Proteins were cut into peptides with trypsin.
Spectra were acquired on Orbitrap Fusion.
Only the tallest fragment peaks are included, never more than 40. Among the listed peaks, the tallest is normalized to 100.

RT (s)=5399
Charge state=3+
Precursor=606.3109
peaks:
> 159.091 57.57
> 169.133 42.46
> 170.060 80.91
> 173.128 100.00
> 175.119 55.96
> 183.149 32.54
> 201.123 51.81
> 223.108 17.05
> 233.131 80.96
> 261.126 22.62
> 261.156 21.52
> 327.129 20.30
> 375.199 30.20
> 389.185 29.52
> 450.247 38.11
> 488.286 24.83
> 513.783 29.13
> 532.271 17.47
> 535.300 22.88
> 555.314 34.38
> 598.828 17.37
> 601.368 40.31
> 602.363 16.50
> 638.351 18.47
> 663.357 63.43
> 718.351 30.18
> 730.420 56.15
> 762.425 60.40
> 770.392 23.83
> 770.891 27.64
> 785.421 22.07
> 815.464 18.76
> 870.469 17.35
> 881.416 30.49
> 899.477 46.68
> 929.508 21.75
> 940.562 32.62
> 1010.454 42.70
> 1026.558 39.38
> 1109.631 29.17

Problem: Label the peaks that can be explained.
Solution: 175.119 = y1 | 535.300 = y5 | 663.357 = y6 | 762.425 = y7 | 899.477 = y8 | 450.247 = y8^2+ | 555.314 = y10^2+ | 598.828 = y11^2+ | 261.126 = b2 | 389.185 = b3 | 770.392 = y14-17^2+ | 233.131 = a2 | 770.891 = y14-17^2+ M+1

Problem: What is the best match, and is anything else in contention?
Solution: M(ox)LQMTSPLHVQAAAFR
ID confidence: 98%
Close rivals: none in contention

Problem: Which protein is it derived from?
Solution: Uncharacterized protein (SPO1352a, V5V0J8, Ruegeria pomeroyi), residues 1 to 16.

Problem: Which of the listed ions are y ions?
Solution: y1, y5, y6, y7, y8, y10 and y11.

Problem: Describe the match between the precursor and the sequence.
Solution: Theoretical m/z 606.3114; mass error -0.8 ppm.

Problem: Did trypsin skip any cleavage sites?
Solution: No.